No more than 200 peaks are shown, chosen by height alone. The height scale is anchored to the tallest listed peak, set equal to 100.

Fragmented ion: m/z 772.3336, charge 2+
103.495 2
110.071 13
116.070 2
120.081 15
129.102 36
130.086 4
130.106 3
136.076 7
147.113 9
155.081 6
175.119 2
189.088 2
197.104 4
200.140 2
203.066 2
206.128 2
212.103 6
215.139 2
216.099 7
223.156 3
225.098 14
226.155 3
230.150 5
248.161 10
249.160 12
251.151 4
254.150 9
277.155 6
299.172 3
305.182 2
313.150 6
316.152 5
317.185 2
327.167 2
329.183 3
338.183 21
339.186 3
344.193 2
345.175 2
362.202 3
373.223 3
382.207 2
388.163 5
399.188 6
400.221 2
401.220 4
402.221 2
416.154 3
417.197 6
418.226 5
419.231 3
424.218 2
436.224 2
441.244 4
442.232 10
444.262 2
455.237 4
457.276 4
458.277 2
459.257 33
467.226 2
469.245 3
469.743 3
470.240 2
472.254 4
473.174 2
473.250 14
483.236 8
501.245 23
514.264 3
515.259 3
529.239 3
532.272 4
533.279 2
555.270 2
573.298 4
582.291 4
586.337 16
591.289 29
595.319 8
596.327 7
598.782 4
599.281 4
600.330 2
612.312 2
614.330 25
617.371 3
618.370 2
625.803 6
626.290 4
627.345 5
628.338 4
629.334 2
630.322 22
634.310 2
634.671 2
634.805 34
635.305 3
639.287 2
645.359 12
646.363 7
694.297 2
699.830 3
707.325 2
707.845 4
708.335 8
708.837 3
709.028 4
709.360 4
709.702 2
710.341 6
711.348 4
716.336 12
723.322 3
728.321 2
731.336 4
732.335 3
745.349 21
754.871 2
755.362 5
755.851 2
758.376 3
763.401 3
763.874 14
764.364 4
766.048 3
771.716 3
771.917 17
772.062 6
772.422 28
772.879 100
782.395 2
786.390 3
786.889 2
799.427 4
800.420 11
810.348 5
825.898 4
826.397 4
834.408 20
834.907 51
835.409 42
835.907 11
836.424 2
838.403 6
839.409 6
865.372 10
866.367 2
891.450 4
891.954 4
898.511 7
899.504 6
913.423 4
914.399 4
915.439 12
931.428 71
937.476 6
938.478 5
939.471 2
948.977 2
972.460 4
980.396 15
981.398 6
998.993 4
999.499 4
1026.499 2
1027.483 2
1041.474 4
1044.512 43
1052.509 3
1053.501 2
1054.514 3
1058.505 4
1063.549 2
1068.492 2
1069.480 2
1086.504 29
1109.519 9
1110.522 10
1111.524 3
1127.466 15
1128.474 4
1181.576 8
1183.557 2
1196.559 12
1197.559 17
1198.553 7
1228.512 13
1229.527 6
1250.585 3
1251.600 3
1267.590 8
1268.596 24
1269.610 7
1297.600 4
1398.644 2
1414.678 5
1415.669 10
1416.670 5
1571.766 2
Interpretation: SDITFDGNEEMSAK
ID confidence: probable, 85%
Other candidates: none in contention
Precursor mass error: +1.2 ppm | Matched intensity: 10% | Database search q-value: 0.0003 | Protein: Outer membrane protein assembly complex, YaeT protein (Celly_1946, F0RD67) | Protein's organism: Cellulophaga lytica | Neutral mass: 1542.653 Da | Specificity: one end was not made by the enzyme | Stretches of unproven order: S1-D2, G7-E10, S12-A13
Fragment matches: y(1) at 147.113, y(3) at 305.182, y(4) at 436.224, y(8) at 865.372, y(9) at 980.396, y(10) at 1127.466, y(11) at 1228.512, b(2) at 203.066, b(3) at 316.152, b(4) at 417.197, y(1)-18 at 129.102, y(1)-17 at 130.086, y(2)-18 at 200.140, b(4)-18 at 399.188, immonium F at 120.081, y(1)-18+i at 130.106, y(9)+i at 981.398, y(10)+i at 1128.474

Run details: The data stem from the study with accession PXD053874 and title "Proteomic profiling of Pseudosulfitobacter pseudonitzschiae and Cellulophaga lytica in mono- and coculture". The study's record names Cellulophaga lytica and Pseudosulfitobacter pseudonitzschiae. Sample conditions: material: cells from agar colonies; medium: RMAR agar (1.2% agar). Digest: trypsin. Measured on Orbitrap Exploris 480 (HCD).